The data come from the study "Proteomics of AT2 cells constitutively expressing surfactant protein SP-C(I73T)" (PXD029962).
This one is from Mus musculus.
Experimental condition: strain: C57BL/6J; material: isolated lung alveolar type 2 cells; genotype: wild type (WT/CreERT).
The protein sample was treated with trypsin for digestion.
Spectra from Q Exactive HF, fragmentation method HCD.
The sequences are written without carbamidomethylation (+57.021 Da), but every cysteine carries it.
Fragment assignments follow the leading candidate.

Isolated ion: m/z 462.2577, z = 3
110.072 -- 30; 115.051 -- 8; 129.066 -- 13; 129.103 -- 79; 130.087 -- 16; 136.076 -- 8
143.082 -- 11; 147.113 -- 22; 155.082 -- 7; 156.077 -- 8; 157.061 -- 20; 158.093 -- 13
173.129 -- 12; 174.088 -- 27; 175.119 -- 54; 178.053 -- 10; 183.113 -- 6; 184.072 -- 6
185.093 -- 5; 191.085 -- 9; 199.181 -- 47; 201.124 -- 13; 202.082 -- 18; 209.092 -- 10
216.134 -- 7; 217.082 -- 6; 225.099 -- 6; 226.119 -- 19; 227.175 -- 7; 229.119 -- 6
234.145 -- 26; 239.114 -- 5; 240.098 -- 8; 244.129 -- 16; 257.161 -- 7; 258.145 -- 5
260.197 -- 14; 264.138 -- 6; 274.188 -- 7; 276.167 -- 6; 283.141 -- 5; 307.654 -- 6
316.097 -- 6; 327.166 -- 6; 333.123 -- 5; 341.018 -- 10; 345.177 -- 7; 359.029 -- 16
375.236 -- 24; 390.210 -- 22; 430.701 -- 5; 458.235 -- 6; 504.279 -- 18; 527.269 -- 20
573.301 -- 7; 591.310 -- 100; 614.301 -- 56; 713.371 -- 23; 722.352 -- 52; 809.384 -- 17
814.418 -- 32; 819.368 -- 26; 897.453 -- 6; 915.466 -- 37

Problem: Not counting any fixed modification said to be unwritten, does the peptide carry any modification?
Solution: No modifications to list.

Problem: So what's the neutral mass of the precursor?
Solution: Neutral mass: 1383.751 Da; formula: (m/z − 1.00728) × 3.

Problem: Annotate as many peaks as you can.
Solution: 175.119 -> y1 +R; 276.167 -> y2 +T; 390.210 -> y3 +N; 527.269 -> y4 +H; 264.138 -> y4++; 614.301 -> y5 +S; 307.654 -> y5++; 713.371 -> y6 +V; 814.418 -> y7 +T; 915.466 -> y8 +T; 458.235 -> y8++; 227.175 -> b2 +LL; 158.093 -> y1-NH3; 897.453 -> y8-H2O; 199.181 -> a2; 327.166 -> internal DKT-H2O; 345.177 -> internal DKT; 110.072 -> imm(H)

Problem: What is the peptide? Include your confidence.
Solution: LLDKTTVSHNTR
How sure: 0.99

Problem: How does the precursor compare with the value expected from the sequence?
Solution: That is an error of +3.1 ppm, since the calculated m/z is 462.2563.

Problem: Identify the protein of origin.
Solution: NADH-cytochrome b5 reductase 1 (Cyb5r1, Q9DB73), residues 51 to 62.

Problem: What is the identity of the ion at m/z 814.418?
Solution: m/z 814.418 is identified as y7, representing the last 7 residues (TVSHNTR), charge 1+.